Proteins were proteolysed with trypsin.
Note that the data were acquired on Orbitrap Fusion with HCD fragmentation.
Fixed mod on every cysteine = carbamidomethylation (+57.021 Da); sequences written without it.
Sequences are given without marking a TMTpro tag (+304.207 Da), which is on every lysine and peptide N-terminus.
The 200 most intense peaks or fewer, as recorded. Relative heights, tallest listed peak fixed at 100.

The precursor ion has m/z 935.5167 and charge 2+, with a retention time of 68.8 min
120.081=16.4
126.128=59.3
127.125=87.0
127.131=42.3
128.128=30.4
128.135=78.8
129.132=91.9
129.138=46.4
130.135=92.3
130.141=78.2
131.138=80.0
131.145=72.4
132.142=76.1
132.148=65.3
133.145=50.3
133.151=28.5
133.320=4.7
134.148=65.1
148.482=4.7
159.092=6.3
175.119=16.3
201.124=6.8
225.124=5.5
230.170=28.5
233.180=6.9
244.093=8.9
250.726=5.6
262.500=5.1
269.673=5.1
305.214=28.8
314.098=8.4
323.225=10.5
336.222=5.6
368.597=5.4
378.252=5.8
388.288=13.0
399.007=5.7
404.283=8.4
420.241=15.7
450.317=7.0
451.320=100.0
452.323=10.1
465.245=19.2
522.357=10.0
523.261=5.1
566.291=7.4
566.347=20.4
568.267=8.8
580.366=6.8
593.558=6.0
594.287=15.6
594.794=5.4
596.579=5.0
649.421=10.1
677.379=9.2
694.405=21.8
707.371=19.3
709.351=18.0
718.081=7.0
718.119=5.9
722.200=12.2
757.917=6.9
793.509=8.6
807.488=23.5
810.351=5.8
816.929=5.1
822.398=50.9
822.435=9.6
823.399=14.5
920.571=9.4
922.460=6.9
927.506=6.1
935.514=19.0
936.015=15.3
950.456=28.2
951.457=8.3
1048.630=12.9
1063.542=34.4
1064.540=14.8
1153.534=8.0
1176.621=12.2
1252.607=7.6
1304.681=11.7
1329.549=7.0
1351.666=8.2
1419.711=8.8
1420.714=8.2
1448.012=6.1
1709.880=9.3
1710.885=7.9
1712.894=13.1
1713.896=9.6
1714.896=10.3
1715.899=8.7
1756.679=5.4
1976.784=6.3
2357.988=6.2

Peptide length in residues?
Its length is 10 residues.

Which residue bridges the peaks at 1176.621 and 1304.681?
The spacing comes out at 128.060. That corresponds to glutamine (Q), residue mass 128.059.

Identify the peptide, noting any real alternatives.
  CELDQLLQDK: 99%

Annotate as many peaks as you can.
451.320 [y_1+]; 566.347 [y_2+]; 694.405 [y_3+]; 807.488 [y_4+]; 920.571 [y_5+]; 1048.630 [y_6+]; 465.245 [b_1+]; 594.287 [b_2+]; 707.371 [b_3+]; 822.398 [b_4+]; 950.456 [b_5+]; 1063.542 [b_6+]; 1176.621 [b_7+]; 1304.681 [b_8+]; 1419.711 [b_9+]; 677.379 [y_3-NH3+]; 566.291 [a_2+]; 922.460 [a_5+]; 935.514 [prec++]; 244.093 [internal DQ]; 305.214 [tag ion]; 126.128 [reporter]; 127.125 [reporter]; 127.131 [reporter]; 128.128 [reporter]; 128.135 [reporter]; 129.132 [reporter]; 129.138 [reporter]; 130.135 [reporter]; 130.141 [reporter]; 131.138 [reporter]; 131.145 [reporter]; 132.142 [reporter]; 132.148 [reporter]; 133.145 [reporter]; 133.151 [reporter]; 134.148 [reporter]; 452.323 [y_1+ M+1]; 823.399 [b_4+ M+1]; 936.015 [prec++ M+1]; 951.457 [b_5+ M+1]; 1064.540 [b_6+ M+1]; 1420.714 [b_9+ M+1]

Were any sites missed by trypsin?
There are none.

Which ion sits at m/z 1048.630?
m/z 1048.630 represents y_6+, namely the last 6 residues (QLLQDK), charge 1+.

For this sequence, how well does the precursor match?
Against the calculated m/z of 935.5154, the error is +1.4 ppm.